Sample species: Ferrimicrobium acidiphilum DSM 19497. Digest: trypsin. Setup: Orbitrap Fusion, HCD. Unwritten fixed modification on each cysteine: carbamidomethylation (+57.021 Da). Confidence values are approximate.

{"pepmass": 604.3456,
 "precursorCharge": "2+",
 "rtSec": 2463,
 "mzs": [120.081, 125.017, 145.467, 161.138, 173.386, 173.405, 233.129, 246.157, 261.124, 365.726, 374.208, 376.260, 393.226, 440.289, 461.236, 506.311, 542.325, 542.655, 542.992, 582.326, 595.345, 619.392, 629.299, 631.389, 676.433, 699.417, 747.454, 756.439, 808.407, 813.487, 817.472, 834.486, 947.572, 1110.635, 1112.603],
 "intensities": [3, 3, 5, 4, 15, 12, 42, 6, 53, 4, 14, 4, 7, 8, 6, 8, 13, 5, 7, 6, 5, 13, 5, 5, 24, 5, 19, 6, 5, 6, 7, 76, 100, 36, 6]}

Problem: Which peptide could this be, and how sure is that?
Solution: {"PYLSQLLFAR": "secure, 99%"}

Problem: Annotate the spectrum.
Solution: 246.157 y2, 393.226 y3, 506.311 y4, 619.392 y5, 747.454 y6, 834.486 y7, 947.572 y8, 1110.635 y9, 261.124 b2, 374.208 b3, 461.236 b4, 233.129 a2, 595.345 precursor-H2O^2, 120.081 Imm-F

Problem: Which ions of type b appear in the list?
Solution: b2, b3 and b4.

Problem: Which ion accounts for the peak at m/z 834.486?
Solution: You are looking at y7 at m/z 834.486, which corresponds to the last 7 residues (SQLLFAR), charge 1+.

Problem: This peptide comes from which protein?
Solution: Protease 2 (ptrB, A0A0D8FYJ7), residues 28 to 37.